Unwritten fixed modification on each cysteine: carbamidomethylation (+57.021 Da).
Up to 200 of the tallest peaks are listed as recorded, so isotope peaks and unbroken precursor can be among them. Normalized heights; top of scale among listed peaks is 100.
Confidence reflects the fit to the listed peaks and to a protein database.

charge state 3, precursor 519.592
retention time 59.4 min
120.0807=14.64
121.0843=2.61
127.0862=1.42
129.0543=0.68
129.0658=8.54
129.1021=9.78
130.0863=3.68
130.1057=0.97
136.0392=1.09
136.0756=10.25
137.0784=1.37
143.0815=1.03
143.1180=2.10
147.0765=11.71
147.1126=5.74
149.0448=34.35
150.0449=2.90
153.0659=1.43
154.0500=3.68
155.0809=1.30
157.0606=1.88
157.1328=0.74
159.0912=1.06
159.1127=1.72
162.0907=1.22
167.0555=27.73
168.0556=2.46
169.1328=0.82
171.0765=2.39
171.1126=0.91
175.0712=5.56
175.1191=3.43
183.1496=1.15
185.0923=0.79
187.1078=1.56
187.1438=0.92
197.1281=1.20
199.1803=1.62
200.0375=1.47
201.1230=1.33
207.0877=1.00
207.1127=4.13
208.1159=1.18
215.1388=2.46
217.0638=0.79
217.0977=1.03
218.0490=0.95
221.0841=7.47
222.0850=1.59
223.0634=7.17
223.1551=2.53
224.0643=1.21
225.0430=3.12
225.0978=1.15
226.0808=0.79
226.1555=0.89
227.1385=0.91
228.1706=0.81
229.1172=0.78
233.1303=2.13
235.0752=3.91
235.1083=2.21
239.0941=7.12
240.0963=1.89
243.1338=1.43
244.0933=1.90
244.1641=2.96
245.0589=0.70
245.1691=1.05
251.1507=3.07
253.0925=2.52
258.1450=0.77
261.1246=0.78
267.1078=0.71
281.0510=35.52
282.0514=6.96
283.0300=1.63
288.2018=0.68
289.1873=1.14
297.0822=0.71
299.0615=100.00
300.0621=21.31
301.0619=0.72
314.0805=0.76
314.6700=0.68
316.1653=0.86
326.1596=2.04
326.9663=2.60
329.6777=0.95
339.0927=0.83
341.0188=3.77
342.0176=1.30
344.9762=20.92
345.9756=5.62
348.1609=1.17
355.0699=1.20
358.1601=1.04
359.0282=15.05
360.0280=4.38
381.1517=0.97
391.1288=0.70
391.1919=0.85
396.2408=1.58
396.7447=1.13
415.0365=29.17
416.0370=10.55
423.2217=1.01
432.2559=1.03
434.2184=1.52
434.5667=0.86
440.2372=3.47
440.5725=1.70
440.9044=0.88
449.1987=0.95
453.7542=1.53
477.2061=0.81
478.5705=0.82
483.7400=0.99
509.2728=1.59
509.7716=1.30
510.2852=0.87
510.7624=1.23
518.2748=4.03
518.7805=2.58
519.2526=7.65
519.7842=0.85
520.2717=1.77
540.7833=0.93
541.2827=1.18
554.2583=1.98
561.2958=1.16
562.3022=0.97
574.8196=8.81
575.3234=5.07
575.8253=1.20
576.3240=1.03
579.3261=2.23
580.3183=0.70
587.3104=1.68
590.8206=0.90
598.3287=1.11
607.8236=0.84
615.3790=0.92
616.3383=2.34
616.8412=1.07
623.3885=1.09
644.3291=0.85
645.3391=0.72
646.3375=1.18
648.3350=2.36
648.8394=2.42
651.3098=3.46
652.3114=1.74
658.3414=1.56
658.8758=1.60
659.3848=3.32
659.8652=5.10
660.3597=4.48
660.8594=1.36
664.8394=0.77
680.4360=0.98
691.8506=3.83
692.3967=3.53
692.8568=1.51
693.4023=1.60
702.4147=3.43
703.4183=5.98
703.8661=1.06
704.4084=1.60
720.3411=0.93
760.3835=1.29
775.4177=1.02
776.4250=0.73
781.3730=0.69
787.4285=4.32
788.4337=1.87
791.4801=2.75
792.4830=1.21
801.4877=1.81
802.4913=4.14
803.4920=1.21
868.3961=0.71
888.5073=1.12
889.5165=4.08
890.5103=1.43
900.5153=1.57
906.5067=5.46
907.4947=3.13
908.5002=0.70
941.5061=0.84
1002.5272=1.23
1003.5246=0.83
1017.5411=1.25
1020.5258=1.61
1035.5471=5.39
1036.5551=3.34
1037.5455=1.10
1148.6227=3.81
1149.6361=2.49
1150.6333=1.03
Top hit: SSSM(ox)LEDVLRFEK - 99%
Mods: oxidation on M4
Formula: C66H109N17O24S
Theoretical neutral mass: 1555.7552 Da
Bonds covered: 9 of 12
Precursor neutral mass: 1555.754 Da
Stretches of unproven order: V8-L9, F11-E12
What each peak is: 120.0807 (immonium F); 121.0843 (immonium F isotope); 129.1021 (y1-H2O); 130.0863 (y1-NH3); 130.1057 (y1-H2O isotope); 147.0765 (a2); 147.1126 (y1); 157.0606 (b2-H2O); 175.0712 (b2); 244.0933 (b3-H2O); 258.1450 (y2-H2O); 391.1288 (b4-H2O); 396.2408 (y6++); 396.7447 (y6++ isotope); 423.2217 (y3); 453.7542 (y7++); 509.2728 (y8-H2O++); 509.7716 (y8-H2O++ isotope); 574.8196 (y9++); 575.3234 (y9++ isotope); 575.8253 (y9++ 2nd isotope); 576.3240 (y9++ 3rd isotope); 579.3261 (y4); 616.3383 (y10-CH4SO++); 616.8412 (y10-CH4SO++ isotope); 648.3350 (y10++); 648.8394 (y10++ isotope); 691.8506 (y11++); 791.4801 (y6); 792.4830 (y6 isotope); 906.5067 (y7); 1017.5411 (y8-H2O); 1035.5471 (y8); 1036.5551 (y8 isotope); 1148.6227 (y9); 1149.6361 (y9 isotope); 1150.6333 (y9 2nd isotope)

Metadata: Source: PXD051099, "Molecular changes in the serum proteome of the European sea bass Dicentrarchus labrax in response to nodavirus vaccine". Biological source: Dicentrarchus labrax. Sample details: material: blood serum. Digest: trypsin. For these measurements the instrument was Orbitrap Exploris 480.